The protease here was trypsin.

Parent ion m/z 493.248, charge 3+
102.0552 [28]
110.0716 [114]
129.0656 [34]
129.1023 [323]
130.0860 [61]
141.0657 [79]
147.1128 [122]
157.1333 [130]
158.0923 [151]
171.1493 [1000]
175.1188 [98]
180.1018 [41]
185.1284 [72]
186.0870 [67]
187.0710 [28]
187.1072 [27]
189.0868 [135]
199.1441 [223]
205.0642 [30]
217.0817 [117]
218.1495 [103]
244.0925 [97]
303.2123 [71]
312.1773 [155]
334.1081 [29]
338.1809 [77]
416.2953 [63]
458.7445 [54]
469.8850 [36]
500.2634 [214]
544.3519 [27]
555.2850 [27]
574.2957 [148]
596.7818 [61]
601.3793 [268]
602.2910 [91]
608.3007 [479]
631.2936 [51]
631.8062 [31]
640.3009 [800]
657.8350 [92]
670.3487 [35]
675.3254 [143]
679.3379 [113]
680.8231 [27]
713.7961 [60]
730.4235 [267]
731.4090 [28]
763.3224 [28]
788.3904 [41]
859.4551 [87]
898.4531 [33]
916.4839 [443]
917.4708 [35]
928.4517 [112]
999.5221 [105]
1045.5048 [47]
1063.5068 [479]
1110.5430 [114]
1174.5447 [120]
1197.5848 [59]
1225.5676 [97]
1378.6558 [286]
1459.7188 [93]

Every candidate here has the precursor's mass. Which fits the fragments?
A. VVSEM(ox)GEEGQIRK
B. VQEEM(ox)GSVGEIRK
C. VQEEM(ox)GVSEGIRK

The answer is A, VVSEM(ox)GEEGQIRK.

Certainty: 99%
Annotation:
  102.06 imm. E
  129.10 y1-H2O
  130.09 y1-NH3
  147.11 y1
  158.09 int GQ-CO
  171.15 a2
  186.09 int GQ
  187.07 int GE
  187.11 int VS
  189.09 int SE-CO
  199.14 b2
  205.06 int M(ox)G
  217.08 int SE
  303.21 y2
  334.11 int EM(ox)G
  416.30 y3
  458.74 y8(2+)
  544.35 y4
  596.78 y10(2+)
  601.38 y5
  608.30 y11-CH4SO(2+)
  631.29 y11-H2O(2+)
  640.30 y11(2+)
  680.82 y12-H2O(2+)
  730.42 y6
  859.46 y7
  916.48 y8
  999.52 y9-CH4SO
  1045.50 y9-H2O
  1063.51 y9
  1174.54 y10-H2O
  1378.66 y12